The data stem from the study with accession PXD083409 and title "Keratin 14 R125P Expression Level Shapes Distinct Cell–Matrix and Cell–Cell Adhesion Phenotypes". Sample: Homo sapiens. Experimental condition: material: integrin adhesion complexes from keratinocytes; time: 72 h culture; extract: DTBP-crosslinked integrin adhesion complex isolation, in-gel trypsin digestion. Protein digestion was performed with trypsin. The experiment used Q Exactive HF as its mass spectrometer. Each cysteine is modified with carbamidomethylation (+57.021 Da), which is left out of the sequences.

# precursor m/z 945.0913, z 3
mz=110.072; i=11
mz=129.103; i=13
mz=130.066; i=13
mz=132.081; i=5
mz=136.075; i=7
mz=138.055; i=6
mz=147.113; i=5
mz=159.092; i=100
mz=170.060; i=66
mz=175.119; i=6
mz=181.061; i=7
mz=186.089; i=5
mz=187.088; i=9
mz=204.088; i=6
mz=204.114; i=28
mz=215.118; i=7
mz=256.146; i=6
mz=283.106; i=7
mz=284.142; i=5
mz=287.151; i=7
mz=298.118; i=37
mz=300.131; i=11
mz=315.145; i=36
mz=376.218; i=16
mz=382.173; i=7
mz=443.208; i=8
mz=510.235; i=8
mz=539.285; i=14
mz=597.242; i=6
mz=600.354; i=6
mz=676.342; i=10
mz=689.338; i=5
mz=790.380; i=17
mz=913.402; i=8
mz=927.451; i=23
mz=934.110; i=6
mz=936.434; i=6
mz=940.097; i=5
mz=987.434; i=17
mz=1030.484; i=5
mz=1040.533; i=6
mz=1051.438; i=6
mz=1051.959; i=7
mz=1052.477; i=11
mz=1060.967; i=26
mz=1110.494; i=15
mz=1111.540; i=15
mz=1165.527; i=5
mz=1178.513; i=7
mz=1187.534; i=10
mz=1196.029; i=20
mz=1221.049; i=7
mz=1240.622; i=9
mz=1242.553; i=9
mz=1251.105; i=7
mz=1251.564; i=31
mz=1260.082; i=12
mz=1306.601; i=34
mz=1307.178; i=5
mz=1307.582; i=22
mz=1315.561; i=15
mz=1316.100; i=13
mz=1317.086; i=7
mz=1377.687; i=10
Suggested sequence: WQQGNVFSCSVM[+31.9898]HEALHNHYTQK [highly likely]
Modified residues: dioxidation on M12
Error: +0.8 ppm
Stretches of unproven order: W1-Q2, G4-N5, S8-M12, E14-A15, T21-Q22
Explained peaks: {"110.072": "immonium H", "129.103": "y1-H2O+", "136.075": "immonium Y", "147.113": "y1+", "159.092": "immonium W", "186.089": "int QG", "287.151": "a2+", "298.118": "b2-NH3+", "300.131": "int QGN", "315.145": "b2+", "376.218": "y3+", "443.208": "b3+", "539.285": "y4+", "597.242": "b5-NH3+", "676.342": "y5+", "689.338": "y11++", "790.380": "y6+", "927.451": "y7+", "987.434": "y16++", "1040.533": "y8+", "1051.959": "y17-H2O++", "1060.967": "y17++", "1110.494": "y18++", "1187.534": "y20-NH3++", "1196.029": "y20++", "1240.622": "y10+", "1251.564": "y21-NH3++", "1260.082": "y21++", "1315.561": "y22-NH3++", "1377.687": "y11+"}